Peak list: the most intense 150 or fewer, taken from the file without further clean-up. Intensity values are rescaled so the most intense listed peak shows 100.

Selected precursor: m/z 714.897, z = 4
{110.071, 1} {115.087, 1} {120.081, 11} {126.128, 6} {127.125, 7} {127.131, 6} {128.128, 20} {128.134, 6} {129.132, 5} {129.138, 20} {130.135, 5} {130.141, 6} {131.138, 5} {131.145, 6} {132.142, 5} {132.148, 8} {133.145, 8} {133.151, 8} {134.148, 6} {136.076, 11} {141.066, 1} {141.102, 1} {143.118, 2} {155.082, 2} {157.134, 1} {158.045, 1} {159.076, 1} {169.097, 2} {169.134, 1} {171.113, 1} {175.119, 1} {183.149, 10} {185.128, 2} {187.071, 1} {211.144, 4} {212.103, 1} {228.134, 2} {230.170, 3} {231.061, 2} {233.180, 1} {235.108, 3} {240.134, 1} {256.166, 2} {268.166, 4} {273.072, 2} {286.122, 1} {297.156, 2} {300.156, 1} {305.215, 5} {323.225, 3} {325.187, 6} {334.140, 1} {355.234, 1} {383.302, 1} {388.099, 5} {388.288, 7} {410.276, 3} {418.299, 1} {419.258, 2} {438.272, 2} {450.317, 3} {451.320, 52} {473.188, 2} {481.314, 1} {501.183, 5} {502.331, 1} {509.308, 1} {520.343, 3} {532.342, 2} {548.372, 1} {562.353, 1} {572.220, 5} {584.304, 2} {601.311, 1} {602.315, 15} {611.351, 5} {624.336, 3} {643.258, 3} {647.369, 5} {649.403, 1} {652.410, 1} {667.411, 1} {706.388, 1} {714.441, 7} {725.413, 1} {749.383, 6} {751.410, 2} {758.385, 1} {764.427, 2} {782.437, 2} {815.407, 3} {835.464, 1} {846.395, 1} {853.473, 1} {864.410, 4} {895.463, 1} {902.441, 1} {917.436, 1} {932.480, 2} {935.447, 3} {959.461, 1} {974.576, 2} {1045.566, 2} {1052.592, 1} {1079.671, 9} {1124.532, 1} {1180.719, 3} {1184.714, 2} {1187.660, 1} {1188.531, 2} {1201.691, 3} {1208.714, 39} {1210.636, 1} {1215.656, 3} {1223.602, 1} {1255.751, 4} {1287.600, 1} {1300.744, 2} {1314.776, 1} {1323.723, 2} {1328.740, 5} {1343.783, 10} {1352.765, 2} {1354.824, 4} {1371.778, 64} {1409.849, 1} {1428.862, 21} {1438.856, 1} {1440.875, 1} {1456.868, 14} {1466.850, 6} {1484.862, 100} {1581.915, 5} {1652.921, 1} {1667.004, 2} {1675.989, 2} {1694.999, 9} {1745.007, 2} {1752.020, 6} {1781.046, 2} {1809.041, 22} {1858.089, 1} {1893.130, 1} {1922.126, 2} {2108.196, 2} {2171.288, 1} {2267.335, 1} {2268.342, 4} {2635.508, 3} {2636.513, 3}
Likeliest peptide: [+304.2071]-NLDK[+304.2071]EYLPIGGLADFC[+47.9847]K[+304.2071], fairly high
Mods: a TMTpro tag on the N-terminus, a TMTpro tag on K4, trioxidation on C16 and a TMTpro tag on K17; Elemental formula: C110[13C]21H209N23[15N]6O38S; Monoisotopic mass: 2855.5561 Da; Intensity explained: 75%; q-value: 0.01; Measured neutral mass: 2855.559 Da
Peak labels:
- imm F, 120.081
- tag reporter, 126.128
- tag reporter, 127.125
- tag reporter, 127.131
- tag reporter, 128.128
- tag reporter, 128.134
- tag reporter, 129.132
- tag reporter, 129.138
- tag reporter, 130.135
- tag reporter, 130.141
- tag reporter, 131.138
- tag reporter, 131.145
- tag reporter, 132.142
- tag reporter, 132.148
- tag reporter, 133.145
- tag reporter, 133.151
- tag reporter, 134.148
- imm Y, 136.076
- IG-CO internal, 143.118
- LA-CO internal, 157.134
- AD-CO internal, 159.076
- IG internal, 171.113
- LP-CO internal, 183.149
- LA internal, 185.128
- AD internal, 187.071
- LP internal, 211.144
- IGG internal, 228.134
- PIG internal, 268.166
- LAD internal, 300.156
- tag ion, 305.215
- PIGG internal, 325.187
- ADF internal, 334.140
- b1, 419.258
- PIGGL internal, 438.272
- y1, 451.320
- PIGGLA internal, 509.308
- b2, 532.342
- K[+304.2071]E internal, 562.353
- y2-H2O, 584.304
- y2, 602.315
- b3, 647.369
- K[+304.2071]EY internal, 725.413
- y3, 749.383
- y4-H2O, 846.395
- y4, 864.410
- y5-H2O, 917.436
- y5, 935.447
- b4, 1079.671
- a5, 1180.719
- b5, 1208.714
- a6, 1343.783
- b6, 1371.778
- a7, 1456.868
- b7-H2O, 1466.850
- b7, 1484.862
- b8, 1581.915
- a9, 1667.004
- b9, 1694.999
- b10, 1752.020
- a11, 1781.046
- b11, 1809.041
- b12, 1922.126
- b14, 2108.196

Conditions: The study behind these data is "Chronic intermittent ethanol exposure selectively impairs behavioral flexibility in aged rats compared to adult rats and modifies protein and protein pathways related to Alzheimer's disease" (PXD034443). The sample was sourced from Rattus norvegicus. Recorded for this sample: material: hippocampus; time: young adult (8 weeks old at start); tmt mix: ethanol gavage and water gavage rats; fraction: 7. The digesting enzyme was trypsin. Instrument of acquisition: Q Exactive HF.